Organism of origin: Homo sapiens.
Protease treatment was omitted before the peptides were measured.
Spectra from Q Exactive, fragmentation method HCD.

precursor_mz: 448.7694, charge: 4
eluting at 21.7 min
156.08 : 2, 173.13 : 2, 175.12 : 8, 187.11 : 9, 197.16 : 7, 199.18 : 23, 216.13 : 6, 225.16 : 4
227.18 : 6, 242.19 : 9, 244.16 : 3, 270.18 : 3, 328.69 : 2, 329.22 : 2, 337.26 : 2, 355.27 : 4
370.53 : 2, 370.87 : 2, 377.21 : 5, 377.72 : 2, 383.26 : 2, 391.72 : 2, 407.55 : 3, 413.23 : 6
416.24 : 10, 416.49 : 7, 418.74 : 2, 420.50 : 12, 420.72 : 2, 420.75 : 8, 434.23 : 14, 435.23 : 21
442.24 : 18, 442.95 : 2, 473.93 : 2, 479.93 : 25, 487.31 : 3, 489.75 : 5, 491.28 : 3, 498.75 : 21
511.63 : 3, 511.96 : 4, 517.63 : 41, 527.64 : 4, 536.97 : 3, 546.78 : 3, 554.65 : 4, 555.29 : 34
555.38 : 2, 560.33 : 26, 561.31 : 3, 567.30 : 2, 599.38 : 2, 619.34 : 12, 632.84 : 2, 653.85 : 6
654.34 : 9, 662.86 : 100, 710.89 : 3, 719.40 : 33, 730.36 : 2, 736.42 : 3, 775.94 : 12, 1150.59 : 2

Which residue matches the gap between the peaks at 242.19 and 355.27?
Gap 113.08: leucine or isoleucine (L/I), residue mass 113.08.

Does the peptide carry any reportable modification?
No modifications to list.

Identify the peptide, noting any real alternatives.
{"IKIISKIENHEGVRR": 0.99}

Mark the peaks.
y11(2+) (662.86), y13(3+) (517.63), y9(2+) (555.29), y12(2+) (719.40), y14(3+) (560.33), y12(3+) (479.93), int(II-CO) (199.18), y8(2+) (498.75), y11(3+) (442.24), y7(2+) (434.23), y14(4+) (420.50), y13(2+) (775.94), y10(2+) (619.34), y11-NH3(2+) (654.34), b2 (242.19), y14(4+)+i (420.75), y1 (175.12), int(II) (227.18), int(SK) (216.13), y11-H2O(2+) (653.85), y10(3+) (413.23), y6(2+) (377.21), y8-H2O(2+) (489.75), b2-NH3 (225.16), b3 (355.27), y4(2+) (244.16), y4 (487.31), y12-NH3(2+) (710.89), y9-NH3(2+) (546.78), b3-H2O (337.26), y9(3+)+i (370.87), y9(3+) (370.53), int(ISK) (329.22)